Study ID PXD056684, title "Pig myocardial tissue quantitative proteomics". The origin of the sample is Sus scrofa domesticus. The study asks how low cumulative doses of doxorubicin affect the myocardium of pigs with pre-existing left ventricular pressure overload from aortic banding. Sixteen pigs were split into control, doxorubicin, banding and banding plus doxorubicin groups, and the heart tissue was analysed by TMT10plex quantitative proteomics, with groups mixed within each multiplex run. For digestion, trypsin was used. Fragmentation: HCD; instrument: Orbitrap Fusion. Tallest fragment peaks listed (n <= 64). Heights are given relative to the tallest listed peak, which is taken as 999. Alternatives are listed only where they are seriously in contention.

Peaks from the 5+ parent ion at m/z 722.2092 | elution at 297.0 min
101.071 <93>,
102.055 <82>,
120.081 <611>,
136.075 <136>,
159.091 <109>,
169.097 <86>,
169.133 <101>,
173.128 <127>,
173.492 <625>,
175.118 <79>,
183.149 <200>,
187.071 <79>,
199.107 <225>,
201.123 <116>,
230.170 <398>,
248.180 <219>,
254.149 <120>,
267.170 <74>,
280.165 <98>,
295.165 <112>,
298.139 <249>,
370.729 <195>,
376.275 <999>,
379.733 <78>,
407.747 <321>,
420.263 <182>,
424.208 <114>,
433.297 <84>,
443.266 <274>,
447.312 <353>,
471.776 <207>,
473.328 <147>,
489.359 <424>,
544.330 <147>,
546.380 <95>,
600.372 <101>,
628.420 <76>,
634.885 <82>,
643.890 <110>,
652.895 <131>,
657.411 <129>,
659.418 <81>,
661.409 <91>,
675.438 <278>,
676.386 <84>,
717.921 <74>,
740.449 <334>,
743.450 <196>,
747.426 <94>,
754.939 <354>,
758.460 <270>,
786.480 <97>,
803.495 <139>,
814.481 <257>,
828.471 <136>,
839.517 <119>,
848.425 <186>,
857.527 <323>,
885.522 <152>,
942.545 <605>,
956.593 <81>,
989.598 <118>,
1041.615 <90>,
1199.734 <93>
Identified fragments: 376.275 [y1 +K(tmt)], 489.359 [y2 +L], 675.438 [y3 +W], 803.495 [y4 +Q], 989.598 [y6 +SV], 1199.734 [y8 +PI], 600.372 [y8^2], 544.330 [b3 +(tmt)-LNS], 657.411 [b4 +L], 758.460 [b5 +T], 857.527 [b6 +V], 956.593 [b7 +V], 740.449 [b5-H2O], 839.517 [b6-H2O], 298.139 [EPA internal], 101.071 [Imm-Q], 102.055 [Imm-E], 159.091 [Imm-W], 230.170 [cleaved tag]
Peptide call: (tmt)-LNSLTVVAGEPAELQASIEGAQPISVQWLK(tmt), probability 0.90
Elemental formula: C157[13C]8H270N38[15N]2O49 | Theoretical neutral mass: 3606.0074 Da | Error: +0.6 ppm | Matched intensity: 36% | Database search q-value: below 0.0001 | Stretches of unproven order: L1-S3, A8-Q22, P23-I24, S25-V26